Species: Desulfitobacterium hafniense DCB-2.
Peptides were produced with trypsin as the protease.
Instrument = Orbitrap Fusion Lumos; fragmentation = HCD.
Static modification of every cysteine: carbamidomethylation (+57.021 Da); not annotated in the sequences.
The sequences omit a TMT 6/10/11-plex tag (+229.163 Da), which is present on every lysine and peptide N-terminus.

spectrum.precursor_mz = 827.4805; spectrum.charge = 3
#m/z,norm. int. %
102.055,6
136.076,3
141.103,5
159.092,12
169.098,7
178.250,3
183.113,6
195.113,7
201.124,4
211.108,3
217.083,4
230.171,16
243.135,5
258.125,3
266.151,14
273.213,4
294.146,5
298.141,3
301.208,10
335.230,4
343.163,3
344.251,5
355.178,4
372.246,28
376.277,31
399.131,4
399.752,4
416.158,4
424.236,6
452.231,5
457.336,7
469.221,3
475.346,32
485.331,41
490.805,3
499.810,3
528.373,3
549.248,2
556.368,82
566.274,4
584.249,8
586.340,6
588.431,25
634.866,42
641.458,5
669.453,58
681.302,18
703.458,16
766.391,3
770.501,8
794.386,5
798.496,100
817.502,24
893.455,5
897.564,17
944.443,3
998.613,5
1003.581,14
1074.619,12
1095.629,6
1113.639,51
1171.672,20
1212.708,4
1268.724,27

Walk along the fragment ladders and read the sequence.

The precursor has m/z 827.4805 and charge 3+, which gives a neutral mass of 2479.420 Da.

The y ladder begins at 19.018 (water plus a proton) and is read from the C-terminus:
y1 376.277: +357.259 = K(+229.16)
y2 475.346: +99.069 = V
y3 588.431: +113.085 = L/I
y4 703.458: +115.027 = D
y5 817.502: +114.044 = N
y6 1003.581: +186.079 = W
y7 1074.619: +71.038 = A
y8 1171.672: +97.053 = P
y9 1268.724: +97.052 = P
What is left from the last y ion to MH+: 1211.70 = unidentified residues

From a start of one proton (1.007), the b ions read from the N-terminal end:
b1 301.208: +300.201 = A with the terminal +229.16
b2 372.246: +71.038 = A
b3 485.331: +113.085 = L/I
b4 556.368: +71.037 = A
b5 669.453: +113.085 = L/I
b6 798.496: +129.043 = E
b7 897.564: +99.068 = V
b8 998.613: +101.049 = T
b9 1113.639: +115.026 = D
b10 1212.708: +99.069 = V

The matching sequence is AAIALEVTDVPPAWNDIVK, which has a calculated mass of 2479.409 Da. The steps do not tell L from I, so the letters chosen there are not shown by the ladders.

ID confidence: secure
Fragment annotation: [(376.277, "y1+"), (475.346, "y2+"), (588.431, "y3+"), (703.458, "y4+"), (817.502, "y5+"), (1003.581, "y6+"), (1074.619, "y7+"), (1171.672, "y8+"), (586.340, "y8++"), (1268.724, "y9+"), (634.866, "y9++"), (301.208, "b1+"), (372.246, "b2+"), (485.331, "b3+"), (556.368, "b4+"), (669.453, "b5+"), (798.496, "b6+"), (897.564, "b7+"), (998.613, "b8+"), (1113.639, "b9+"), (1212.708, "b10+"), (1095.629, "b9-H2O+"), (273.213, "a1+"), (344.251, "a2+"), (457.336, "a3+"), (528.373, "a4+"), (641.458, "a5+"), (770.501, "a6+"), (141.103, "internal-PA-CO"), (169.098, "internal-PA"), (183.113, "internal-VT-H2O"), (195.113, "internal-PP"), (201.124, "internal-VT"), (217.083, "internal-TD"), (243.135, "internal-LE"), (258.125, "internal-AW"), (266.151, "internal-PPA"), (343.163, "internal-NDI"), (355.178, "internal-PAW"), (416.158, "internal-WND"), (452.231, "internal-PPAW"), (469.221, "internal-PAWN"), (566.274, "internal-PPAWN"), (584.249, "internal-PAWND"), (681.302, "internal-PPAWND"), (102.055, "Imm-E"), (159.092, "Imm-W"), (230.171, "cleaved tag")]